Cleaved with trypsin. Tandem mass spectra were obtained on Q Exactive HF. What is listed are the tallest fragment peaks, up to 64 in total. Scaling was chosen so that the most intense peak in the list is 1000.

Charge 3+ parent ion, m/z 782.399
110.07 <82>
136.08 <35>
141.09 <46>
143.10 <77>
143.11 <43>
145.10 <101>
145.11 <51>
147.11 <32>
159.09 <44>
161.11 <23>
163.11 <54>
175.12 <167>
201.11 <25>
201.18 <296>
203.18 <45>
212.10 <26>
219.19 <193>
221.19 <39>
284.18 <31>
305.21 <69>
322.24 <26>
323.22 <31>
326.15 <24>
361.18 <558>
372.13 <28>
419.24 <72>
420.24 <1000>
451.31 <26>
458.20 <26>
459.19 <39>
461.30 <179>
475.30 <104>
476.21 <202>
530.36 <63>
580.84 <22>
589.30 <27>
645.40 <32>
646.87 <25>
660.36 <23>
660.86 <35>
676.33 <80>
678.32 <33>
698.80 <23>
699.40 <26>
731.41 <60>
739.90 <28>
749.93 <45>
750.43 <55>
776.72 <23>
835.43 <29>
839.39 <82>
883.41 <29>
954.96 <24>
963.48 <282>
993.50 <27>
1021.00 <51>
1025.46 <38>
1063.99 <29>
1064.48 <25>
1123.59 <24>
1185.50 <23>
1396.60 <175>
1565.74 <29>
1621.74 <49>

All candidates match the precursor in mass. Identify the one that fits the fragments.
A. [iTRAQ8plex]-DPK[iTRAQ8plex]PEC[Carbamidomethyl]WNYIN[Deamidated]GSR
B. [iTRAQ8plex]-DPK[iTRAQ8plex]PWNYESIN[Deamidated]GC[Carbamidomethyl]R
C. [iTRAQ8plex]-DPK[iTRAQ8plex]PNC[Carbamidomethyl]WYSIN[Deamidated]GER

The answer is C, [iTRAQ8plex]-DPK[iTRAQ8plex]PNC[Carbamidomethyl]WYSIN[Deamidated]GER.

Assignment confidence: 99%
Marked peaks:
- 175.12: y1
- 361.18: y3
- 476.21: y4
- 589.30: y5
- 676.33: y6
- 839.39: y7
- 1025.46: y8
- 1185.50: y9
- 1396.60: y11
- 698.80: y11^2
- 963.48: y13^2
- 420.24: b1
- 475.30: b3^2
- 580.84: b5^2
- 660.86: b6^2
- 835.43: b8^2
- 458.20: y4-H2O
- 459.19: y4-NH3
- 954.96: y13-NH3^2
- 776.72: precursor-NH3^3
- 212.10: int PN
- 372.13: int PNC[Carbamidomethyl]
- 530.36: int PK[iTRAQ8plex]
- 136.08: imm Y
- 159.09: imm W